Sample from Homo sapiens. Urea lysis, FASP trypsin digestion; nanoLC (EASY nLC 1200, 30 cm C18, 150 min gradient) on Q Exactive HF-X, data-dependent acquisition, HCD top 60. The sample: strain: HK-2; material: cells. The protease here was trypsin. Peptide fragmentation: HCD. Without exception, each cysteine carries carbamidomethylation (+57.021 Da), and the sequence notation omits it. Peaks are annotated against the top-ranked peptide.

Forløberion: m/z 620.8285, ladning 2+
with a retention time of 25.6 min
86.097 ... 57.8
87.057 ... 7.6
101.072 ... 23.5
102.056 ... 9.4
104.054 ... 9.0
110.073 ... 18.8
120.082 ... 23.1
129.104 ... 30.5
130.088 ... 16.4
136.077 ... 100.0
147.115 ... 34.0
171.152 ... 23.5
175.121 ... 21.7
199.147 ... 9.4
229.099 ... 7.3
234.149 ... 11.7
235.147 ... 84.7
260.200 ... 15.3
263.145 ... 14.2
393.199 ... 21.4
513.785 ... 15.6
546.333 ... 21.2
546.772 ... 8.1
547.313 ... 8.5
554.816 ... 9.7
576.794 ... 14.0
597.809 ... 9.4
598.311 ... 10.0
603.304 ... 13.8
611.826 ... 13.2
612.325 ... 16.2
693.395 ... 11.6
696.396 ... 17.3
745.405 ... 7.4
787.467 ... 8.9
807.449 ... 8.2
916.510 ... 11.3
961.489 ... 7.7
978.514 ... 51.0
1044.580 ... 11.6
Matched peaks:
* 86.097 = immonium L/I
* 87.057 = immonium N
* 120.082 = immonium F
* 129.104 = y1-H2O
* 130.088 = y1-NH3
* 136.077 = immonium Y
* 147.115 = y1
* 235.147 = a2
* 260.200 = y2
* 263.145 = b2
* 546.333 = y6
* 611.826 = prec-H2O++
* 612.325 = prec-H2O++ isotope
* 693.395 = y7
* 807.449 = y8
* 961.489 = y10-NH3
* 978.514 = y10
Candidate: YVGNNFGTGALK 99%
PTMs: none
Theoretical neutral mass: 1239.6248 Da
Share of listed intensity explained: 63%
Cleavages seen: 6 of 11
Organism: Homo sapiens
Residues the ladder does not order: Y1-V2, G3-N4, G7-A10